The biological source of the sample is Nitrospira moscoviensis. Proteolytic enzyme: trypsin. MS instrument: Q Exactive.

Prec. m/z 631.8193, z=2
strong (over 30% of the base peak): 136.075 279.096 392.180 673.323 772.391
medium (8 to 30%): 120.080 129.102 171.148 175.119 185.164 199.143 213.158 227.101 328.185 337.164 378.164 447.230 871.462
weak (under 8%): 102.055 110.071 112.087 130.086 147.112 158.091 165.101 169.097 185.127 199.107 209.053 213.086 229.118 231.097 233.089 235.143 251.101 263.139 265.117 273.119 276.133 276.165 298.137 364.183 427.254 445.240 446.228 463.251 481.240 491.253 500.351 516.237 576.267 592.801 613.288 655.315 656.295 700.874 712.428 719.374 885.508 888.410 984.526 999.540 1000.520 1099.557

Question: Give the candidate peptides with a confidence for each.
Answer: YDLVVPEAGGSR, probability 0.99

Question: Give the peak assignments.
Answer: 673.323 [y7]; 136.075 [imm(Y)]; 392.180 [b3]; 279.096 [b2]; 772.391 [y8]; 171.148 [internal VV-28]; 447.230 [y5]; 175.119 [y1]; 213.158 [internal LV]; 199.143 [internal VV]; 227.101 [internal PE]; 871.462 [y9]; 328.185 [internal DLV]; 185.164 [internal LV-28]; 337.164 [y7^2]; 491.253 [b4]; 251.101 [a2]; 229.118 [internal DL]; 463.251 [a4]; 984.526 [y10]; 656.295 [y7-17]; 298.137 [internal PEA]; 102.055 [imm(E)]; 364.183 [a3]; 199.107 [internal PE-28]; 112.087 [imm(R-17)]; 655.315 [y7-18]; 1099.557 [y11]; 427.254 [internal DLVV]; 273.119 [internal AGGS]; 158.091 [y1-17]; 576.267 [y6]

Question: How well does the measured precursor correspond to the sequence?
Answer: The m/z should be 631.8224 in theory, so the error is -4.9 ppm.

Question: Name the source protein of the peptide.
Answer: Plastocyanin-like domain-containing protein (NITMOv2_3660, A0A0K2GHG0), residues 1156 to 1167.